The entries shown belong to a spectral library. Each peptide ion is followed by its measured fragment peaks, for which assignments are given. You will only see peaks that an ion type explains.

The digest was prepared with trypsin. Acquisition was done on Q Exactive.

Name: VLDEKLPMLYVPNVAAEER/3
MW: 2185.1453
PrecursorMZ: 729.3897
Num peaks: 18
328.19 68 b3
443.23 236 y8(2+)
443.73 242 y8(2+) 13C
463.76 34 b8(2+)
492.76 48 y9(2+)
504.24 23 y4
575.27 171 y5
585.32 52 b5
674.34 64 y6
698.41 36 b6
788.39 113 y7
885.44 999 y8
926.50 28 b8
984.52 116 y9
1039.59 173 b9
1202.65 152 b10
1301.72 281 b11
1391.72 25 y12
P(correct): 99%

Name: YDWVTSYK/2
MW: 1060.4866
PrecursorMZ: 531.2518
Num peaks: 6
302.11 108 internal DW
397.21 111 y3
498.25 219 y4
597.33 209 y5
783.40 999 y6
898.43 213 y7
P(correct): 99%

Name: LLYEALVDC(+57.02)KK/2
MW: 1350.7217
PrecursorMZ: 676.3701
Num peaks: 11
227.17 90 b2
418.21 127 y3-17
435.24 300 y3
550.27 165 y4
572.31 95 b5-18
649.33 64 y5
762.41 265 y6
833.46 384 y7
962.51 132 y8
1125.56 999 y9
1238.65 231 y10
P(correct): 99%